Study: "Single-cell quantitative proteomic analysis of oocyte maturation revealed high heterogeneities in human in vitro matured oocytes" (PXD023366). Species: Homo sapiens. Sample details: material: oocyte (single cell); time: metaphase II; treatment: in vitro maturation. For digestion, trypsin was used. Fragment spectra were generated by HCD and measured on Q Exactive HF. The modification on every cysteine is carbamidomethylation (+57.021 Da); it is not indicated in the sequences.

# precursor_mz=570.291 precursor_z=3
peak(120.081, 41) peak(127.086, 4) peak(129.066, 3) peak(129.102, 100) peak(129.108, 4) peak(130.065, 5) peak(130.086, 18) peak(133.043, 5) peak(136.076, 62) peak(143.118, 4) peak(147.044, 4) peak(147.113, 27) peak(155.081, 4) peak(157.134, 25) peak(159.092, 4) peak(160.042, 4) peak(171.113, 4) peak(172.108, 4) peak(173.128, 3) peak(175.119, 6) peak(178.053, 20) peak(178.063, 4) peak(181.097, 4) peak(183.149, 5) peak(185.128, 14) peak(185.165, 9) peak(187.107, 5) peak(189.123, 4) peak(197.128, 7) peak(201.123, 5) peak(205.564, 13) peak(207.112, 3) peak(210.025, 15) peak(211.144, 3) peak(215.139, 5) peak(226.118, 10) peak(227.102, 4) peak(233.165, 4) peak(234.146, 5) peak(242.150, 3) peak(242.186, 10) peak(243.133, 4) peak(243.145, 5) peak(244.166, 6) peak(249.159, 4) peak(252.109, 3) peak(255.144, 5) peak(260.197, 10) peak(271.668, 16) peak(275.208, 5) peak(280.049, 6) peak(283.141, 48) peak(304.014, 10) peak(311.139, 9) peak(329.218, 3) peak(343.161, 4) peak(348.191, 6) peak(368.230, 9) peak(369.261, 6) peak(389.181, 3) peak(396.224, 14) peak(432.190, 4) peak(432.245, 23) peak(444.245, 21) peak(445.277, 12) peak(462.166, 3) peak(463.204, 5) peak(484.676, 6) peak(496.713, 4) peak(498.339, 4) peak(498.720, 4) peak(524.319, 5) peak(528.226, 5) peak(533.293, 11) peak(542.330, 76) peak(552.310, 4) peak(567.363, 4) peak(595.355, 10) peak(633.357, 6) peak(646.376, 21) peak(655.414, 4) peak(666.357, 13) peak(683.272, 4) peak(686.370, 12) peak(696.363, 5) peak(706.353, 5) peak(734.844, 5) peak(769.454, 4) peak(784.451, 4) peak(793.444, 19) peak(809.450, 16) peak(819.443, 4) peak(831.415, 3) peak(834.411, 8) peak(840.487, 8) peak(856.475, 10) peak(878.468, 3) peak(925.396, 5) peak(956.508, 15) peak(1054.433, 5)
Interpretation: LKPQYLEELPGQLK, carrying an iron(III) ion in place of three protons (+52.911 Da) at an undetermined site
Confidence in the match: 90%
Lower-ranked matches: none
Neutral mass: 1707.851 Da
Annotated peaks: y1-H2O at 129.102 | y1-NH3 at 130.086 | immonium Y at 136.076 | y1 at 147.113 | b2 at 242.186 | y2 at 260.197 | y5++ at 271.668 | int PGQ at 283.141 | int PQY at 389.181 | int LPGQ at 396.224 | y4 at 445.277 | b7++ at 463.204 | y5 at 542.330 | y6 at 655.414 | y7 at 784.451 | b7 at 925.396 | b8 at 1054.433